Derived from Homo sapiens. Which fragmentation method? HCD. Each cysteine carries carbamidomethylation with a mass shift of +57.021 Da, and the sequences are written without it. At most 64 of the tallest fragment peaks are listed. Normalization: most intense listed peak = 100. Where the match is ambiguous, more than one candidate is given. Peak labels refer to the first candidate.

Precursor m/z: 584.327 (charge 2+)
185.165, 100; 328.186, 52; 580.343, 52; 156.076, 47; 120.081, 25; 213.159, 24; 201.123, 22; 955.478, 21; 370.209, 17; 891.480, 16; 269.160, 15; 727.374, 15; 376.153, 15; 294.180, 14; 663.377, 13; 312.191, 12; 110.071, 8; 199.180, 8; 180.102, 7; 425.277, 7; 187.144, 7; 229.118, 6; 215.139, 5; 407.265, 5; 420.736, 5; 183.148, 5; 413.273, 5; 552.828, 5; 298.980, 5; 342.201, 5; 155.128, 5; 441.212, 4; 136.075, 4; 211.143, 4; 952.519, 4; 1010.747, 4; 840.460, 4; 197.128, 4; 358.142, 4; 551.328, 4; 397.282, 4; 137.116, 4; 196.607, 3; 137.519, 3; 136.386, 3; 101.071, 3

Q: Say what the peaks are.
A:
156.076 y1 +H
269.160 y2 +L
370.209 y3 +T
580.343 y5 +PL
727.374 y6 +M[Oxidation]
840.460 y7 +I
420.736 y7(2+)
955.478 y8 +D
213.159 b2 +VL
328.186 b3 +D
663.377 y6-CH4SO
185.165 a2
183.148 PL-CO internal
187.144 LT-CO internal
197.128 LT-H2O internal
201.123 LD-CO internal
211.143 PL internal
215.139 LT internal
229.118 LD internal
294.180 PLT-H2O internal
312.191 PLT internal
342.201 LDI internal
376.153 DIM[Oxidation] internal
425.277 PLTL internal
110.071 imm. H

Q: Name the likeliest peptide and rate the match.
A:
1. VLDIM[Oxidation]PLTLH (0.99)

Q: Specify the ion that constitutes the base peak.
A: The ion a2 accounts for m/z 185.165: the first 2 residues (VL), charge 1+, minus CO.

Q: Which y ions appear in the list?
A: y1, y2, y3, y5, y6, y7 and y8.

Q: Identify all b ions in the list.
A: b2 and b3.